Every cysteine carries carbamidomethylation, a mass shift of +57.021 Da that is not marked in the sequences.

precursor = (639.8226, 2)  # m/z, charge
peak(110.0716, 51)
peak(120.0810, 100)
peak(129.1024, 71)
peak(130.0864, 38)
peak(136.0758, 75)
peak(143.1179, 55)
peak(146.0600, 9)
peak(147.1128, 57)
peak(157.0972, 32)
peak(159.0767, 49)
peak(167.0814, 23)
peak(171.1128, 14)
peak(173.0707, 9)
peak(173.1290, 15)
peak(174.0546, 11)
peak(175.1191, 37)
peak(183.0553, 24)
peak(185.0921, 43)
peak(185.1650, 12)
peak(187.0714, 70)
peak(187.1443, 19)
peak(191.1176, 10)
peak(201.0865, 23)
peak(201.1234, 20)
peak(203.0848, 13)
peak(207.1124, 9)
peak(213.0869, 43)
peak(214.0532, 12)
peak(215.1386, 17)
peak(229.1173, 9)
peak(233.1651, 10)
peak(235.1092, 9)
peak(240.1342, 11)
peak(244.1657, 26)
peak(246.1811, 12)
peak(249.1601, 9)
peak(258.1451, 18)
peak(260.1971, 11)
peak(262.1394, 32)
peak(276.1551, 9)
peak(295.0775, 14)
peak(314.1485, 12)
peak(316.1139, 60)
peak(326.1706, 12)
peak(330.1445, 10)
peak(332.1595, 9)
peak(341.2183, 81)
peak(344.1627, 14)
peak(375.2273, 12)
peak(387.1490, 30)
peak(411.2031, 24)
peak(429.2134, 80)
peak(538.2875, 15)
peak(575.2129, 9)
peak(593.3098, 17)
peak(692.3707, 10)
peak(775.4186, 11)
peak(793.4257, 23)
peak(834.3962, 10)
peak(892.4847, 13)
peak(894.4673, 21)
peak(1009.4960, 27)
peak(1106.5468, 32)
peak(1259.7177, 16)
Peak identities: 147.1128 [y1 +K]; 260.1971 [y2 +I]; 834.3962 [y7]; 185.0921 [b2 +PS]; 332.1595 [b3 +F]; 129.1024 [y1-H2O]; 130.0864 [y1-NH3]; 167.0814 [b2-H2O]; 314.1485 [b3-H2O]; 157.0972 [a2]; 120.0810 [F immonium]
What it could be:
1) PSFIDDMNVIK - confident
PTMs: none
Elemental formula: C57H91N13O18S
Calculated monoisotopic mass: 1277.6326 Da
Precursor mass error: -1.5 ppm
Observed mass: 1277.631 Da
Specificity: one end was not made by the enzyme
Residues whose order the peaks leave open: P1-S2, D5-V9

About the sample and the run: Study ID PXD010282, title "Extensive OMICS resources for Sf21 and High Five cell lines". Species in the dataset: Spodoptera frugiperda and Trichoplusia ni. Sample details: strain: Sf21; material: cells; extract: tryptic peptides, high pH reversed-phase prefractionated; method: MaxQuant Andromeda peak list, HCD FTMS. Proteolysis was carried out with trypsin. Fragment m/z values are singly charged equivalents where a charge could be assigned, and as recorded otherwise.